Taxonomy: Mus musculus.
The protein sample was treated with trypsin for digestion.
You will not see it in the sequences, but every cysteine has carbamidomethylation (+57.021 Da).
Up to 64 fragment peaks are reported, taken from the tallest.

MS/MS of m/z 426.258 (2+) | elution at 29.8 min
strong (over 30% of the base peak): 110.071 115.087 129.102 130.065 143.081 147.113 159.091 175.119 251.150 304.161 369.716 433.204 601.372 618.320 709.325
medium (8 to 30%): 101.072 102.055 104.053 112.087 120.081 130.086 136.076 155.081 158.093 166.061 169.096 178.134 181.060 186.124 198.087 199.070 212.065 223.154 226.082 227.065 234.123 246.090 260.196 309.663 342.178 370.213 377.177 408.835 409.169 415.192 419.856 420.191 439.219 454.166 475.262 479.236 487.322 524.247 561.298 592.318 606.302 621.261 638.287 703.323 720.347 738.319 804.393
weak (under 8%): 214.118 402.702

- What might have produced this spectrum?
  #1 LHNVQIK: 99%

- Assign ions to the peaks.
  101.072 imm. Q, 110.071 imm. H, 129.102 y1-H2O, 130.086 y1-NH3, 147.113 y1, 223.154 a2, 251.150 b2, 260.196 y2, 342.178 NVQ internal, 369.716 y6^2+, 479.236 HNVQ internal, 487.322 y4, 592.318 b5, 601.372 y5
Further peaks fit a co-eluting peptide: AAANFSDR [z=2] - 143.081 b2, 175.119 y1, 214.118 b3, 377.177 y3, 524.247 y4, 638.287 y5, 709.325 y6